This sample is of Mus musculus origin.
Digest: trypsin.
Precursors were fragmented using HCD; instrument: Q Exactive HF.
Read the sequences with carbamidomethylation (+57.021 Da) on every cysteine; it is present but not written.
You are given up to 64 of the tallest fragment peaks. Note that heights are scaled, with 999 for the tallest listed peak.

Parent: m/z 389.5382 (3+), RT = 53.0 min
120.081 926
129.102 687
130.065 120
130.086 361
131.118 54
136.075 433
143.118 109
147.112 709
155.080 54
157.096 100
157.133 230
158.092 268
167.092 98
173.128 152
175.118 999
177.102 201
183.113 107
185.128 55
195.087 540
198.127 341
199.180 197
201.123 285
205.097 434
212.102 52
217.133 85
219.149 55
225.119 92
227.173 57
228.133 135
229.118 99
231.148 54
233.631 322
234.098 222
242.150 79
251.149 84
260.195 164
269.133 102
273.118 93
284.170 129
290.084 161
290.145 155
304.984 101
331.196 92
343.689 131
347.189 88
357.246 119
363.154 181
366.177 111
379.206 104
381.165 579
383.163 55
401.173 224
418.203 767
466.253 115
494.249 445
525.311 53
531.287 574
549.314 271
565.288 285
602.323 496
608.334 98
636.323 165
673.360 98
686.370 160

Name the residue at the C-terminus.
Residue: arginine (R).

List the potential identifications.
HGWLAALQDR
Est. probability: 99%

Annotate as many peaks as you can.
  157.13 int(LA-CO)
  158.09 y1-NH3
  167.09 a2
  175.12 y1
  185.13 int(LA)
  195.09 b2
  242.15 int(LQ)
  273.12 y2-NH3
  290.15 y2
  363.15 b3-H2O
  381.17 b3
  401.17 y3-NH3
  418.20 y3
  466.25 a4
  494.25 b4
  531.29 y4
  565.29 b5
  602.32 y5
  636.32 b6
  673.36 y6

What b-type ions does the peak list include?
b2, b3, b4, b5 and b6.

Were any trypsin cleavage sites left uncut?
No missed cleavages.